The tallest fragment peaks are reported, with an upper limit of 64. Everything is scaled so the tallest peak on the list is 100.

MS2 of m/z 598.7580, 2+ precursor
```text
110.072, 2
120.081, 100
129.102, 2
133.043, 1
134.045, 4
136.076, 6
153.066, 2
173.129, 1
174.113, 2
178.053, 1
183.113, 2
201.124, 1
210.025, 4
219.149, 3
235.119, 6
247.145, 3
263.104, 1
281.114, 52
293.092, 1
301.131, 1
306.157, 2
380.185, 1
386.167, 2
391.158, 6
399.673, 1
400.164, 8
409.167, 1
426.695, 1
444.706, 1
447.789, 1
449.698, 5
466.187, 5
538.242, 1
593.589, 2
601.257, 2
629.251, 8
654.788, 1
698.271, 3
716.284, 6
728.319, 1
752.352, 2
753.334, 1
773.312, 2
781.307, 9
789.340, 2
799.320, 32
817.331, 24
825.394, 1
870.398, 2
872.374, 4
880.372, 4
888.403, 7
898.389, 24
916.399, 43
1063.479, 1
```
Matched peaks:
ion	m/z
immonium F	120.081
y2	281.114
b8	916.399
b7-H2O	799.320
b8-H2O	898.389
b7	817.331
b5	629.251
b7-H2O++	400.164
a8	888.403
b2	235.119
immonium Y	136.076
b6	716.284
b4	466.187
b8-H2O++	449.698
y1	134.045
internal-VF-CO	219.149
internal-VF	247.145
b6-H2O	698.271
a5	601.257
b3	306.157
internal-TV-H2O	183.113
immonium H	110.072
a7	789.340
y3	380.185
y2-H2O	263.104
b7++	409.167
internal-TV-CO	173.129
immonium C(cam)	133.043
internal-TV	201.124
Candidates:
1. PHAC[Carbamidomethyl]YSTVFD (0.99)
PTMs: carbamidomethylation on C4
Elemental formula: C53H73N13O17S
Monoisotopic mass: 1195.4968 Da
Precursor mass error: +3.9 ppm
Backbone bonds with an ion: 8 of 9
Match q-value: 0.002
Species: Bos taurus

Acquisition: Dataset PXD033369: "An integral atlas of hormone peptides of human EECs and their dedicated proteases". This one is from Homo sapiens. Lysates: urea lysis, methanol/chloroform peptide extraction; supernatants acidified. Reduction/alkylation, Oasis HLB SPE. Nano-LC C18 (Poroshell 50 cm), 95 min gradient, Orbitrap Exploris 480 DDA, stepped HCD. Recorded for this sample: genotype: wild type. Prep note: protease digestion skipped. Instrument = Orbitrap Exploris 480.